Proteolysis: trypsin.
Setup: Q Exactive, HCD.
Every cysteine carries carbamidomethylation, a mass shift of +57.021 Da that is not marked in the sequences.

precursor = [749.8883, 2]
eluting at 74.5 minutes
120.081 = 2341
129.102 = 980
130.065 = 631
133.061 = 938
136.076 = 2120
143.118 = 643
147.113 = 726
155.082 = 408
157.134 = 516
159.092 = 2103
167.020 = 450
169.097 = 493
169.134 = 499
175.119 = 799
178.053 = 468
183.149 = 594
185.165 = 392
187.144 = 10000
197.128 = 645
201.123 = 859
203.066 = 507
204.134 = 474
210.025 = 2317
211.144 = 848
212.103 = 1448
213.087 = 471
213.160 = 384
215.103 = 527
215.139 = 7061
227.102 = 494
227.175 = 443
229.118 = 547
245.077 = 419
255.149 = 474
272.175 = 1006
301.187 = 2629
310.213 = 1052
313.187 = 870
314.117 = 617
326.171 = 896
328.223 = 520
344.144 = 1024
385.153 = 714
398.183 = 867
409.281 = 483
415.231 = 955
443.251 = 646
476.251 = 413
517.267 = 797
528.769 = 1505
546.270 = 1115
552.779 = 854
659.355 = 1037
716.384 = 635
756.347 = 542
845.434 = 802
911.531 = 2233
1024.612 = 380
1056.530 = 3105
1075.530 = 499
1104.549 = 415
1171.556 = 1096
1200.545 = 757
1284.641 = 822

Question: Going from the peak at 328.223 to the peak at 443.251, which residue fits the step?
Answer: The peaks are 115.028 apart, matching aspartate (D) with residue mass 115.027.

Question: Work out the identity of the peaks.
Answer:
ion	m/z
y1	147.113
y2	204.134
y3	301.187
y4	415.231
y5	546.270
y6	659.355
y7	845.434
y9	1056.530
y9²⁺	528.769
y10	1171.556
y11	1284.641
b2	215.139
b3	328.223
b4	443.251
y1-H2O	129.102
b2-H2O	197.128
b3-H2O	310.213
a2	187.144
internal PG	155.082
internal LD-CO	201.123
internal PN	212.103
internal DP	213.087
internal LL	227.175
internal LD	229.118
internal LDP	326.171
internal PNW	398.183
internal PNWIMN	756.347
imm(W)	159.092

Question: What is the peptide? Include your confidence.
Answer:
* TLLDPNWIMNPGK (prob. 99%)

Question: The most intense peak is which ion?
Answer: Ion a2 is the peak at m/z 187.144: the first 2 residues (TL), charge 1+, minus CO.

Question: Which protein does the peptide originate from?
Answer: D-lactate dehydrogenase (cytochrome) (PLOB_00034440, A0ABN8P236), residues 488 to 500.

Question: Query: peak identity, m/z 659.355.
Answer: The peak at m/z 659.355 is assigned to y6, which represents the last 6 residues (IMNPGK), charge 1+.

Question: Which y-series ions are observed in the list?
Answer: y1, y2, y3, y4, y5, y6, y7, y9, y10 and y11.